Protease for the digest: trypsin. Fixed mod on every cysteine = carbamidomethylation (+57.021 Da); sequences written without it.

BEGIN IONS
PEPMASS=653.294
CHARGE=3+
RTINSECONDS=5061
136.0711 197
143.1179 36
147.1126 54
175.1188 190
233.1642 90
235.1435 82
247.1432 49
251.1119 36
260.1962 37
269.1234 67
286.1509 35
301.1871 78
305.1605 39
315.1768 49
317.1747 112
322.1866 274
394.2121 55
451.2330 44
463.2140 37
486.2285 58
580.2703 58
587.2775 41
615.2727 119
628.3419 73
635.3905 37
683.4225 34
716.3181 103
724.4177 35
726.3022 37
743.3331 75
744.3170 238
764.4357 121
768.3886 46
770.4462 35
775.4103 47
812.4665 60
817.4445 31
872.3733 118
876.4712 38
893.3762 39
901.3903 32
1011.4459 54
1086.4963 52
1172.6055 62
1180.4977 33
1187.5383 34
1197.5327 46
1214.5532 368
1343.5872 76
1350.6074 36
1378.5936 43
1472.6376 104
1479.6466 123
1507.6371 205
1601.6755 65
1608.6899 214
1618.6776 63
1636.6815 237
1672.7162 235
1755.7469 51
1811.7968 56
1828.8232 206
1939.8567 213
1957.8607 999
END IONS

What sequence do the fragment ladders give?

The precursor appears at m/z 653.294 with charge 3+; its neutral mass is 1956.860 Da.

From a start of water plus a proton (19.018), the y ions read from the C-terminal end:
y1 175.1188: +156.1010 = R
y2 322.1866: +147.0678 = F
y3 451.2330: +129.0464 = E
y4 580.2703: +129.0373 = E
y5 743.3331: +163.0628 = Y
y6 872.3733: +129.0402 = E
y8 1214.5532: +342.1799 = a mass that would fit R + W
y9 1343.5872: +129.0340 = E
y10 1472.6376: +129.0504 = E
y11 1601.6755: +129.0379 = E
y12 1672.7162: +71.0407 = A
y13 1828.8232: +156.1070 = R
From the end of the y ladder to the whole peptide (MH+): 129.04 = E

b ions, from the N-terminus, starting at a proton (1.007):
b2 286.1509: +285.1436 = a mass that would fit E + R, or V + W
b4 486.2285: +200.0776 = a mass that would fit A + E
b5 615.2727: +129.0442 = E
b6 744.3170: +129.0443 = E
b8 1086.4963: +342.1793 = a mass that would fit R + W
b10 1378.5936: +292.0973 = a mass that would fit E + Y
b11 1507.6371: +129.0435 = E
b12 1636.6815: +129.0444 = E
Step from the final b ion to the whole peptide (MH+ - H2O): 303.18 = a mass that would fit F + R

The steps fix ERAEEE<342.1793>EYEEFR, where a mass stands for residues that they leave open.

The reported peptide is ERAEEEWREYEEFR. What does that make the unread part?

342.1793 = WR (calculated 342.180)
Peptide mass: 1956.860 Da (calculated).

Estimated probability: 99%
Fragment annotation: 1957.8607 -> precursor | 1214.5532 -> y8 | 322.1866 -> y2 | 744.3170 -> b6 | 1636.6815 -> b12 | 1672.7162 -> y12 | 1608.6899 -> a12 | 1828.8232 -> y13 | 1507.6371 -> b11 | 175.1188 -> y1 | 1479.6466 -> a11 | 615.2727 -> b5 | 872.3733 -> y6 | 1472.6376 -> y10 | 716.3181 -> a6 | 1343.5872 -> y9 | 743.3331 -> y5 | 269.1234 -> b2-17 | 1601.6755 -> y11 | 1618.6776 -> b12-18 | 486.2285 -> b4 | 580.2703 -> y4 | 1811.7968 -> y13-17 | 1011.4459 -> y7-17 | 1086.4963 -> b8 | 1197.5327 -> b9-18 | 451.2330 -> y3 | 1378.5936 -> b10 | 587.2775 -> a5 | 305.1605 -> y2-17 | 726.3022 -> b6-18 | 1350.6074 -> a10 | 286.1509 -> b2